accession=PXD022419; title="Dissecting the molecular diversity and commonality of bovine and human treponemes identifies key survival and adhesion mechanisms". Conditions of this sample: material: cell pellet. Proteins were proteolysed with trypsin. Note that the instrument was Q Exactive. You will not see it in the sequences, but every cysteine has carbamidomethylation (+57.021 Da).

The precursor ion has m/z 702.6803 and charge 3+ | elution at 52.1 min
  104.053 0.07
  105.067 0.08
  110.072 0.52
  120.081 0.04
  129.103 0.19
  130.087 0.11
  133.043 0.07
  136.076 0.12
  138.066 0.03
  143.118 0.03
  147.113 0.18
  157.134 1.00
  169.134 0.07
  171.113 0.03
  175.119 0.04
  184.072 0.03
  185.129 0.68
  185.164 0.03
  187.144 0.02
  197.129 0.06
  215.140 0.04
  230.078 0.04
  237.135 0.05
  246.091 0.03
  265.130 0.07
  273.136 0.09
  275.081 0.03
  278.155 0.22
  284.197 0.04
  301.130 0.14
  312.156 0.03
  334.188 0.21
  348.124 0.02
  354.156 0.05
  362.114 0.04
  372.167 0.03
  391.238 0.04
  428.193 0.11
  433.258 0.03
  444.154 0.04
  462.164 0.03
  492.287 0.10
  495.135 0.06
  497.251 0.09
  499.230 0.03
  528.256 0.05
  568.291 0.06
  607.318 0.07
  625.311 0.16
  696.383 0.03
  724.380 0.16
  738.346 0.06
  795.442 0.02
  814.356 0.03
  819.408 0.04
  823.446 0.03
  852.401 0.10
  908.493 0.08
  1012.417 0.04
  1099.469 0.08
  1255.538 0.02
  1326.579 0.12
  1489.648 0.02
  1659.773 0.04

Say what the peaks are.
y_1 +K = 147.113, y_2 +M = 278.155, y_3 +I = 391.238, y_4 +T = 492.287, y_5 +D = 607.318, y_6 +M = 738.346, y_7 +N = 852.401, y_8 +C = 1012.417, y_9 +S = 1099.469, y_11 +GV = 1255.538, y_12 +A = 1326.579, y_13 +Y = 1489.648, b_2 +AI = 185.129, b_3 +V = 284.197, b_9 = 908.493, y_1-H2O = 129.103, y_1-NH3 = 130.087, a_2 = 157.134, internal-VP-CO = 169.134, internal-TI-CO = 187.144, internal-VP = 197.129, internal-TI = 215.140, internal-VH = 237.135, internal-NM = 246.091, internal-HY-CO = 273.136, internal-CN = 275.081, internal-HY = 301.130, internal-PVH = 334.188, internal-MDT = 348.124, internal-SCN = 362.114, internal-HYA = 372.167, internal-VPVH = 433.258, internal-NMDT = 462.164, internal-PVHY = 497.251, internal-PVHYA = 568.291, internal-PVHYAG = 625.311, Imm-M = 104.053, Imm-H = 110.072, Imm-C(cam) = 133.043, Imm-Y = 136.076

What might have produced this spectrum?
AIVPVHYAGVSCNMDTIMK 99%